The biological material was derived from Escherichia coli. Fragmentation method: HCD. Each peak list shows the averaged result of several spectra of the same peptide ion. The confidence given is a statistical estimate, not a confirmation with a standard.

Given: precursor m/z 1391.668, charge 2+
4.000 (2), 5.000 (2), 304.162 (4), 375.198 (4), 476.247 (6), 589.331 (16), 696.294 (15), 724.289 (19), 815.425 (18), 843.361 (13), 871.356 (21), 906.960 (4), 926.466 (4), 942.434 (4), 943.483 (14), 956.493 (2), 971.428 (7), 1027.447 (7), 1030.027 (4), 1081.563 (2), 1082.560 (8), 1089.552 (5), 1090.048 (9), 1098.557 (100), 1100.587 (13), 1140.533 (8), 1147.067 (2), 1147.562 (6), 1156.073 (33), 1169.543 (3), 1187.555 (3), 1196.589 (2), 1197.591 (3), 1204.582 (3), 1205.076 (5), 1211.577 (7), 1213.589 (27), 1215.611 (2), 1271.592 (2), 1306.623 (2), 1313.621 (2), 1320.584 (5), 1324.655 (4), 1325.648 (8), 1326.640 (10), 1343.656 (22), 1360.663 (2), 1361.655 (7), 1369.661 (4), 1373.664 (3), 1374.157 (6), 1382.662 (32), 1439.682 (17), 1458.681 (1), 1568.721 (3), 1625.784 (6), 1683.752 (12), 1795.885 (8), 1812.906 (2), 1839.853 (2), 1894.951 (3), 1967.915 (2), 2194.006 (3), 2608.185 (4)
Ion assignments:
m/z 304.16: y2 +ER
m/z 375.20: y3 +A
m/z 476.25: y4 +T
m/z 589.33: y5 +L
m/z 815.43: y7 +PE
m/z 943.48: y8 +Q
m/z 1343.66: y11 +EDR
m/z 1458.68: y12 +D
m/z 1812.91: y16
m/z 906.96: y16 2+
m/z 956.49: y17 2+ +V
m/z 1030.03: y18 2+ +F
m/z 1098.56: y19 2+ +H
m/z 1156.07: y20 2+ +D
m/z 1213.59: y21 2+ +D
m/z 1306.62: y23 2+ +AD
m/z 724.29: b7
m/z 871.36: b8 +F
m/z 1027.45: b10 +VG
m/z 1140.53: b11 +L
m/z 1211.58: b12 +A
m/z 1324.66: b13 +I
m/z 1439.68: b14 +D
m/z 1568.72: b15 +E
m/z 1683.75: b16 +D
m/z 1839.85: b17 +R
m/z 1967.92: b18 +Q
m/z 2194.01: b20 +PE
m/z 1204.58: b22 2+ +LT
m/z 926.47: y8-NH3
m/z 1082.56: y9-NH3
m/z 1197.59: y10-NH3
m/z 1325.65: y11-H2O
m/z 1326.64: y11-NH3
m/z 1625.78: y14-NH3
m/z 1795.89: y16-NH3
m/z 1894.95: y17-NH3
m/z 1089.55: y19-H2O 2+
m/z 1090.05: y19-NH3 2+
m/z 1147.07: y20-H2O 2+
m/z 1147.56: y20-NH3 2+
m/z 1205.08: y21-NH3 2+
m/z 696.29: a7
m/z 843.36: a8
m/z 1382.66: parent-H2O 2+
Best hit: GLADDDHFVGLAIDEDRQPELTAER
Confidence in the match: 99%
Modifications: none; Monoisotopic mass: 2781.3206 Da; Explained intensity: 87%; Bonds covered: 20 of 24; Protein: Flavodoxin 1 (fldA, P61949); Residues whose order the peaks leave open: G1-L2, A3-D4, P19-E20, E24-R25